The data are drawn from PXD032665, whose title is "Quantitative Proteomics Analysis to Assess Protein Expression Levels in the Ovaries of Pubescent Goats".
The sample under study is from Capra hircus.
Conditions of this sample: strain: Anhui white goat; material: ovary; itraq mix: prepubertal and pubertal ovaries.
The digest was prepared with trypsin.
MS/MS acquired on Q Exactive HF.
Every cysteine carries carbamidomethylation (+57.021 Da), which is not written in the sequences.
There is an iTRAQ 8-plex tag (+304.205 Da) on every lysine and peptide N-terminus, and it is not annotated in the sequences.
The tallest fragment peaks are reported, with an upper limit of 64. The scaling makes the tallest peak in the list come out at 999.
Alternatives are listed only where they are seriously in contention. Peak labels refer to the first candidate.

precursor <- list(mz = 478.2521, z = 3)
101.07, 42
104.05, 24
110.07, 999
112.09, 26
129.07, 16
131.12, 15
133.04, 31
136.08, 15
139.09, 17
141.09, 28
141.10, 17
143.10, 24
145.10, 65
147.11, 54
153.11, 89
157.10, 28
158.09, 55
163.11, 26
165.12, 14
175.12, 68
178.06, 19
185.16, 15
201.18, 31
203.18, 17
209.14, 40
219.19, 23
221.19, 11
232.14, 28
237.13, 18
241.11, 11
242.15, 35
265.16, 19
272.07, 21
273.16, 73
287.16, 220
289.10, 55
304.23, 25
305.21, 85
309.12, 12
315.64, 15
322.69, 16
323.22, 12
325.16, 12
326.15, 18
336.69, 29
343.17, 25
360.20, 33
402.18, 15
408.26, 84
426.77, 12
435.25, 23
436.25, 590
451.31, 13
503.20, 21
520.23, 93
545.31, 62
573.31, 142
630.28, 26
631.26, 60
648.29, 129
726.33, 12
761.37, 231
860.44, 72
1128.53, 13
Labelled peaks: 175.12 y1 +R; 232.14 y2 +G; 360.20 y3 +Q; 520.23 y4 +C; 648.29 y5 +Q; 761.37 y6 +L; 860.44 y7 +V; 436.25 b1 +M; 573.31 b2 +H; 287.16 b2++; 336.69 b3++ +V; 158.09 y1-NH3; 343.17 y3-NH3; 503.20 y4-NH3; 631.26 y5-NH3; 408.26 a1; 545.31 a2; 209.14 int(HV-CO); 237.13 int(HV); 242.15 int(LQ); 289.10 int(QC); 402.18 int(LQC); 101.07 imm Q; 104.05 imm M; 110.07 imm H; 112.09 imm R-NH3; 133.04 imm C(cam)
Sequence: MHVLQCQGR
Conf.: 99%
Modifications: only the fixed ones; Formula: C52[13C]7H101N20[15N]O16S2; Share of listed intensity explained: 77%; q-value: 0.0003; Protein: Complement component C7 (C7, A0A452EW20); Protein's organism: Capra hircus; Measured neutral mass: 1431.734 Da